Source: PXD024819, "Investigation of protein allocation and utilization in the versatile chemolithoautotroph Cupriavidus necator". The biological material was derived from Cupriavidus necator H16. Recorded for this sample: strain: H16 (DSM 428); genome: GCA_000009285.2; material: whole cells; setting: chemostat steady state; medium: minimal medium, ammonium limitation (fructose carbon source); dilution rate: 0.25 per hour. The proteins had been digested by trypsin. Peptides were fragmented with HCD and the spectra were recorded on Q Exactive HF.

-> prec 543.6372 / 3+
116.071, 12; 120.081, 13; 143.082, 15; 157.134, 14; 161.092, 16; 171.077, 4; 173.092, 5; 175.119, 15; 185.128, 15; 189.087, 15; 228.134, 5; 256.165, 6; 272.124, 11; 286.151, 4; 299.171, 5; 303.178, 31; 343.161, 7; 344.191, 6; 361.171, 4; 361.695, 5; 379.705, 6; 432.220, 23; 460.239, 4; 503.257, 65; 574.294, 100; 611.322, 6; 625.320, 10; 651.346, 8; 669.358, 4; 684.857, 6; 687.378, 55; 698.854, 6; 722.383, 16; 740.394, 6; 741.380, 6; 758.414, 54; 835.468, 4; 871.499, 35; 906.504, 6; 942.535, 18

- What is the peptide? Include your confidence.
  STTAVNLALALAAEGAR (very strong, 99%)

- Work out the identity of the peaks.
  574.294 (b6), 503.257 (y5), 687.378 (b7), 758.414 (b8), 871.499 (b9), 303.178 (y3), 432.220 (y4), 942.535 (b10), 161.092 (a2), 143.082 (internal AA), 185.128 (internal LA), 175.119 (y1), 189.087 (b2), 157.134 (internal LA-CO), 272.124 (b3-H2O), 343.161 (b4-H2O), 740.394 (b8-H2O), 344.191 (y7 2+), 741.380 (b8-NH3), 256.165 (internal ALA), 379.705 (y8 2+), 173.092 (internal TA), 228.134 (internal NL), 299.171 (internal NLA), 171.077 (b2-H2O), 460.239 (b5), 361.171 (b4), 669.358 (b7-H2O), 286.151 (y3-NH3)